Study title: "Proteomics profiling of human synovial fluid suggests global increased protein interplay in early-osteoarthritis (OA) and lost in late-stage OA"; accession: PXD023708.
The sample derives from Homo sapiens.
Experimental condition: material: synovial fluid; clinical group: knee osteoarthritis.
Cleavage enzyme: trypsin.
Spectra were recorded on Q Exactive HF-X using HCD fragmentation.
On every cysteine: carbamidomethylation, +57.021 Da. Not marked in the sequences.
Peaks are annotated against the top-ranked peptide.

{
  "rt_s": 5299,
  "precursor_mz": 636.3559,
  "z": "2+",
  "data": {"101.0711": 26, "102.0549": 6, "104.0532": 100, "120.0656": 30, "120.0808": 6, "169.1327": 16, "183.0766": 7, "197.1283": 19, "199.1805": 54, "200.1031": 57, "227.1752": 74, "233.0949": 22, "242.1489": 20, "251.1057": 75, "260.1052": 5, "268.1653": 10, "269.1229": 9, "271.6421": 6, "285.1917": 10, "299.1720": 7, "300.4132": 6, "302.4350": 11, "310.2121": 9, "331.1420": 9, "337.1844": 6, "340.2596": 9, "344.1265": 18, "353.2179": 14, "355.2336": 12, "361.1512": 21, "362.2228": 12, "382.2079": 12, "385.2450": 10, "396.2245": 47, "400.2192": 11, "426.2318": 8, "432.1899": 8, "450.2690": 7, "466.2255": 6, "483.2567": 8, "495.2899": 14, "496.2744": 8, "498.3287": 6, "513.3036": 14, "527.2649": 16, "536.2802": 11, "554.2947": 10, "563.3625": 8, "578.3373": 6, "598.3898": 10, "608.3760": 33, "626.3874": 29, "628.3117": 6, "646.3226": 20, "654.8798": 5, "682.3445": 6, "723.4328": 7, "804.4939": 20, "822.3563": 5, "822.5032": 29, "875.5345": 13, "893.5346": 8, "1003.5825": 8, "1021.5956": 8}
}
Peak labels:
y1	120.07
y2	251.11
y6	646.32
b2	227.18
b3	340.26
b6	626.39
b7	723.43
b8	822.50
b9	893.53
b10	1021.60
y1-H2O	102.05
y2-H2O	233.09
y3-H2O	361.15
y4-H2O	432.19
y6-H2O	628.31
b6-H2O	608.38
b8-H2O	804.49
b9-H2O	875.53
b10-H2O	1003.58
a2	199.18
a6	598.39
int. PV-CO	169.13
int. PV	197.13
int. AQ	200.10
int. LQ	242.15
int. QM	260.11
int. PVA	268.17
int. LQG	299.17
int. AQM	331.14
int. LLQ	355.23
int. PVAQ	396.22
int. LQGT	400.22
int. PVAQM	527.26
Q immonium	101.07
M immonium	104.05
Leading candidate: ILLQGTPVAQMT (prob. 99%)
PTMs: none
Molecular formula: C56H98N14O17S
Precursor mass error: +1.4 ppm
Explained intensity: 77%
Cleavages seen: 8 of 11
Termini: one end was not made by the enzyme
Stretches of unproven order: Q4-T6